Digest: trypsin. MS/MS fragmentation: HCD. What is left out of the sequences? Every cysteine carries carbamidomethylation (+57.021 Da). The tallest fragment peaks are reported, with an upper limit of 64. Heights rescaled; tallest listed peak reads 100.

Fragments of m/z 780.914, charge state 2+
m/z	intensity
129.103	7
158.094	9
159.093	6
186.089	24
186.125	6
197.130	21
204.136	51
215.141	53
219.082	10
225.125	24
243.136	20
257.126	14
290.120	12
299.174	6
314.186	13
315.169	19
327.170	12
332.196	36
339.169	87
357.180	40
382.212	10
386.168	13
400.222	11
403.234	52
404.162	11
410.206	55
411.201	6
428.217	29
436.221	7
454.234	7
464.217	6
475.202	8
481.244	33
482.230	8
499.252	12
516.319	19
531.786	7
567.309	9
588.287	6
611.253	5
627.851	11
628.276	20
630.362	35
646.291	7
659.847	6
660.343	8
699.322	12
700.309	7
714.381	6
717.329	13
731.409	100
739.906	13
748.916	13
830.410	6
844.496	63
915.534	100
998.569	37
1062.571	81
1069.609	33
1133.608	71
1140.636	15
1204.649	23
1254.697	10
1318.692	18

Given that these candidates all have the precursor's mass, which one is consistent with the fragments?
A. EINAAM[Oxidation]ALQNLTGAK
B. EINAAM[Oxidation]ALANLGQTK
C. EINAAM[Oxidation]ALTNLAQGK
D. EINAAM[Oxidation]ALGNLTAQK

C

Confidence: almost certain
Explained peaks: 204.136 [y2]; 332.196 [y3]; 403.234 [y4]; 516.319 [y5]; 630.362 [y6]; 731.409 [y7]; 844.496 [y8]; 915.534 [y9]; 1062.571 [y10]; 531.786 [y10^2]; 1133.608 [y11]; 567.309 [y11^2]; 1204.649 [y12]; 1318.692 [y13]; 659.847 [y13^2]; 243.136 [b2]; 357.180 [b3]; 428.217 [b4]; 499.252 [b5]; 646.291 [b6]; 717.329 [b7]; 830.410 [b8]; 129.103 [y1-18]; 186.125 [y2-18]; 314.186 [y3-18]; 315.169 [y3-17]; 714.381 [y7-17]; 998.569 [y10-64]; 1069.609 [y11-64]; 1254.697 [y13-64]; 627.851 [y13-64^2]; 225.125 [b2-18]; 339.169 [b3-18]; 410.206 [b4-18]; 481.244 [b5-18]; 482.230 [b5-17]; 628.276 [b6-18]; 699.322 [b7-18]; 700.309 [b7-17]; 215.141 [a2]; 400.222 [a4]; 748.916 [precursor-64^2]; 158.094 [int. NA-28]; 186.089 [int. NA]; 219.082 [int. AM[Oxidation]]; 257.126 [int. NAA]; 290.120 [int. AAM[Oxidation]]; 299.174 [int. INA]; 404.162 [int. NAAM[Oxidation]]; 660.343 [y13^2 13C]